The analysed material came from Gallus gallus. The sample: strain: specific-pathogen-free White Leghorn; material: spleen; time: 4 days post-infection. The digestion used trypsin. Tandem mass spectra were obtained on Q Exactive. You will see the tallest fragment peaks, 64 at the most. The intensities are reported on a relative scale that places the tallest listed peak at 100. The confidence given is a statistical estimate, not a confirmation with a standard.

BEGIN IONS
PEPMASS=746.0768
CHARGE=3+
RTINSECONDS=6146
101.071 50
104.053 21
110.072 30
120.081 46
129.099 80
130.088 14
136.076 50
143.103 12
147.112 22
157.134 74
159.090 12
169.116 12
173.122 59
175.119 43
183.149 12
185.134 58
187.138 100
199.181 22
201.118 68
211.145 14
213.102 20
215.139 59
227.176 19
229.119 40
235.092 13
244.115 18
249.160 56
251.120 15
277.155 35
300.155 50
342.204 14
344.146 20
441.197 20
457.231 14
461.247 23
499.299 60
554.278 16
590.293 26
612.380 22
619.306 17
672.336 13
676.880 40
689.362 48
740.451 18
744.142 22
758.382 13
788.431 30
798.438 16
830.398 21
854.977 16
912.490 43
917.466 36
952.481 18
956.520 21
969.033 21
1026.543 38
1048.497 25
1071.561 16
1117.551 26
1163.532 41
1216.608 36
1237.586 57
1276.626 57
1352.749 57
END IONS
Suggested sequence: ALDIDLDKPLADSEKLPVQR
Assignment confidence: 99%
Mods: none; Precursor mass error: -1.1 ppm; Explained intensity: 28%; Bonds covered: 10 of 19; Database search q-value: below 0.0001; From protein: AP-3 complex subunit delta-1 (AP3D1, A0A8V1AAZ3); Location: 801-820; Neutral mass: 2235.209 Da; Residues the ladder does not order: A1-L2, D7-K8, P9-A11, D12-K15, P17-Q19
Identified fragments: 101.071 (imm. Q), 157.134 (a2), 175.119 (y1), 300.155 (b3), 342.204 (int. LDI), 344.146 (int. DID), 457.231 (int. LDID), 499.299 (y4), 612.380 (y5), 676.880 (y12++), 798.438 (y14++), 854.977 (y15++), 912.490 (y16++), 969.033 (y17++), 1026.543 (y18++), 1071.561 (y9), 1352.749 (y12)